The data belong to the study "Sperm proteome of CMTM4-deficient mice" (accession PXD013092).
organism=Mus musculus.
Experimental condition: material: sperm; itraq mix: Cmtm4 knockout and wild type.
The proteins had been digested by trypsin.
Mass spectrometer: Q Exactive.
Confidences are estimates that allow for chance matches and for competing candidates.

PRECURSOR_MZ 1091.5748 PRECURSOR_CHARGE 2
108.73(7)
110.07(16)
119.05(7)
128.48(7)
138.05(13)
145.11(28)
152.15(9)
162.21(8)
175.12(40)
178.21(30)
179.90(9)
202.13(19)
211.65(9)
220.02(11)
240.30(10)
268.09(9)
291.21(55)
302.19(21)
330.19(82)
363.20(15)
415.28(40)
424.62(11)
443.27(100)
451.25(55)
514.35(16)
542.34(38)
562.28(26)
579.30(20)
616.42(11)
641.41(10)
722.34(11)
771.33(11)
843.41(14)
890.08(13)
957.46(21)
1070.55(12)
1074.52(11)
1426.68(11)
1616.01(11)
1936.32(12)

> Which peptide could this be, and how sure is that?
(+144.10)-GQLVVDNLEINTYQC(+57.02)K(+144.10), almost certain, 99%

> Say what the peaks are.
145.11 intact tag, 202.13 b1, 291.21 y1, 302.19 a2, 330.19 b2, 415.28 a3, 443.27 b3, 451.25 y2, 514.35 a4, 542.34 b4, 562.28 y3-NH3, 579.30 y3, 641.41 b5, 843.41 y5, 957.46 y6, 1070.55 y7